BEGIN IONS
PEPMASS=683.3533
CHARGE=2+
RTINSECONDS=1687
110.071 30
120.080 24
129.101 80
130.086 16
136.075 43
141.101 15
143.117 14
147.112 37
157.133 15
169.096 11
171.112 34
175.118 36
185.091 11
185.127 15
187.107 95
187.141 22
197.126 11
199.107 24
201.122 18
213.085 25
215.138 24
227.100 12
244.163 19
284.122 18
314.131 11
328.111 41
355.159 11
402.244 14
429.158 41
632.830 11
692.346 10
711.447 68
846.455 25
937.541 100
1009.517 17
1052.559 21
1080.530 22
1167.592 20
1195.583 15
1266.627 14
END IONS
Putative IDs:
  TPDDPEPLVAVGR: 99%
Modifications: none
Elemental formula: C59H96N16O21
Monoisotopic mass: 1364.6936 Da
Precursor error: -1.1 ppm
Share of listed intensity explained: 39%
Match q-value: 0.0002
Measured neutral mass: 1364.692 Da
Stretches of unproven order: P5-E6, P7-V9, A10-G12
Ions assigned:
171.112	a2
175.118	y1
199.107	b2
314.131	b3
328.111	int PDD
402.244	y4
429.158	b4
632.830	y12++
711.447	y7
937.541	y9
1052.559	y10
1167.592	y11

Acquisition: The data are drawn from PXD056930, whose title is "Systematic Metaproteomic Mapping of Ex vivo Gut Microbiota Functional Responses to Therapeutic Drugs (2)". Sample conditions: organism: human gut metagenome; material: feces (ex vivo cultured gut microbiota). The digesting enzyme was trypsin. The instrument in this experiment was Orbitrap Exploris 480; ions were fragmented by HCD.